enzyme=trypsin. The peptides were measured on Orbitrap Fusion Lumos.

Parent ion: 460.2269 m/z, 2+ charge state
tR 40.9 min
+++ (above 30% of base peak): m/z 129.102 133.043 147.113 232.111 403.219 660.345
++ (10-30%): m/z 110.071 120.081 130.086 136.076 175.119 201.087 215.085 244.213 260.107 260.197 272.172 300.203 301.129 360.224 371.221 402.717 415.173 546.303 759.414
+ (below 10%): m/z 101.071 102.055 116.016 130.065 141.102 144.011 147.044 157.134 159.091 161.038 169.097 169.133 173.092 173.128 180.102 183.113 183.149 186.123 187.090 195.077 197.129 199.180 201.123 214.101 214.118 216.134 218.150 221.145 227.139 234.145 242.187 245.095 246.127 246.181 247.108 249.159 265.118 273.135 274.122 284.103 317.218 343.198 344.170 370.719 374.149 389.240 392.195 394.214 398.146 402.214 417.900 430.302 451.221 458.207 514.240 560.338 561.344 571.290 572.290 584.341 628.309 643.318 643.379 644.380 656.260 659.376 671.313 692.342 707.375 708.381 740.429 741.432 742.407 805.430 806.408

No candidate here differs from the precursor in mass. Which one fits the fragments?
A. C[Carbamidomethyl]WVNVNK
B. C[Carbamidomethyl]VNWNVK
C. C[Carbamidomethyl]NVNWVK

Candidate B: C[Carbamidomethyl]VNWNVK. b and y ions matched to peaks: 3 for A, 8 for B and 5 for C.

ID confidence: 0.99
Fragment assignments: [(129.102, "y1-H2O"), (130.086, "y1-NH3"), (133.043, "a1"), (147.113, "y1"), (159.091, "immonium W"), (232.111, "a2"), (246.181, "y2"), (260.107, "b2"), (343.198, "y3-NH3"), (360.224, "y3"), (374.149, "b3"), (415.173, "int. NWN"), (451.221, "p-H2O++"), (514.240, "int. VNWN"), (546.303, "y4"), (643.318, "y5-NH3"), (656.260, "b5-H2O"), (660.345, "y5"), (759.414, "y6")]
Likely interfering peptide: IM[Oxidation]NDLGIK, charge 2, m/z 460.25; its peaks: y2 260.197, y3 317.218, y4 430.302, y6 659.376, y7 806.408